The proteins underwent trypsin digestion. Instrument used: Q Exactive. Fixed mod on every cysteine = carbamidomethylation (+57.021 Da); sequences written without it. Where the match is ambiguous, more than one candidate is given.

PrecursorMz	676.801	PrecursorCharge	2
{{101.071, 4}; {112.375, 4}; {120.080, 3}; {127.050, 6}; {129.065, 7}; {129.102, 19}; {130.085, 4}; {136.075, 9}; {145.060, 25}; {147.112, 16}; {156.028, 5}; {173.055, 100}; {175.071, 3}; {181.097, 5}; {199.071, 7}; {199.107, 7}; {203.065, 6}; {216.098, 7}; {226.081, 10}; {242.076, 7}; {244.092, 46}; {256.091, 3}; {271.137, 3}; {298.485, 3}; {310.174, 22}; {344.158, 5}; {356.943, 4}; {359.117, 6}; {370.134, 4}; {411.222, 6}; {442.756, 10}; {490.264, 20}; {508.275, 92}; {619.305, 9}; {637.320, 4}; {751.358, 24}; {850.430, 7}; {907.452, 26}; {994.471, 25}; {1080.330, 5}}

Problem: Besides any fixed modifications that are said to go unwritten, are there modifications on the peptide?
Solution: The answer is no.

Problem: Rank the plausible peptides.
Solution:
  DGADSGVNEPTYK (99%)

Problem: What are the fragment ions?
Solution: internal-GA-CO (101.071); internal-GA (129.065); y1-H2O (129.102); y1-NH3 (130.085); imm(Y) (136.075); a2 (145.060); y1 (147.112); b2 (173.055); internal-DS-CO (175.071); internal-PT-H2O (181.097); internal-PT (199.107); internal-DS (203.065); a3 (216.098); b3-H2O (226.081); b3 (244.092); internal-GVN (271.137); y2 (310.174); b4 (359.117); y3 (411.222); y4-H2O (490.264); y4 (508.275); y5-H2O (619.305); y5 (637.320); y6 (751.358); y7 (850.430); y8 (907.452); y9 (994.471)

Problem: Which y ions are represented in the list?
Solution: y1, y2, y3, y4, y5, y6, y7, y8 and y9.

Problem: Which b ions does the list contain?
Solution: b2, b3 and b4.